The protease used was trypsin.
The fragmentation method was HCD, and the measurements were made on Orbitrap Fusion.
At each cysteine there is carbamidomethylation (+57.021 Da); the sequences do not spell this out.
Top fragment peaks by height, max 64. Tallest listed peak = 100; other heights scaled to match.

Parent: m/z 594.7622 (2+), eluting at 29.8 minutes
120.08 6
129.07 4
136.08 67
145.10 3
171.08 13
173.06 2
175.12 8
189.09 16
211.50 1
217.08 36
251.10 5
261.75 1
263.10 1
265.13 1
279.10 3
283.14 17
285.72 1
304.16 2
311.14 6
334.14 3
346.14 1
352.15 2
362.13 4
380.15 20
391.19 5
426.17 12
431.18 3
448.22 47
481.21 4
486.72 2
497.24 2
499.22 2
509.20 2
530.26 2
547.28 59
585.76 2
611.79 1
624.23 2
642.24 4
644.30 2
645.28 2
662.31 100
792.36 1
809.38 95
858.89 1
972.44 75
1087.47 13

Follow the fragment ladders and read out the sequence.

The neutral mass of the precursor (m/z 594.7622, 2+) is 1187.510 Da.

Series: y; read from: C-terminus; start: water plus a proton (19.018):
y1 175.12: +156.10 = R
y2 304.16: +129.04 = E
y3 391.19: +87.03 = S
y4 448.22: +57.03 = G
y5 547.28: +99.06 = V
y6 662.31: +115.03 = D
y7 809.38: +147.07 = F
y8 972.44: +163.06 = Y
y9 1087.47: +115.03 = D
Gap from the last y ion to MH+: 101.05 = T

b series, reading in from the N-terminus, initial value a proton (1.007):
b2 217.08: +216.07 = a gap consistent with D + T, or E + S
b3 380.15: +163.07 = Y
b5 642.24: +262.09 = a gap consistent with D + F, or M + M

With a calculated mass of 1187.509 Da, TDYFDVGSER is the matched peptide.

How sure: 0.99
Marked peaks:
F immonium: 120.08
Y immonium: 136.08
y1: 175.12
a2: 189.09
b2: 217.08
int(DY-CO): 251.10
int(FD): 263.10
int(DY): 279.10
int(YF-CO): 283.14
y2: 304.16
int(YF): 311.14
a3: 352.15
b3-H2O: 362.13
b3: 380.15
y3: 391.19
int(DYF): 426.17
y4-NH3: 431.18
y4: 448.22
y8^2: 486.72
b4-H2O: 509.20
y5-NH3: 530.26
y5: 547.28
precursor-H2O^2: 585.76
b5-H2O: 624.23
b5: 642.24
y6-H2O: 644.30
y6-NH3: 645.28
y6: 662.31
y7-NH3: 792.36
y7: 809.38
y8: 972.44
y9: 1087.47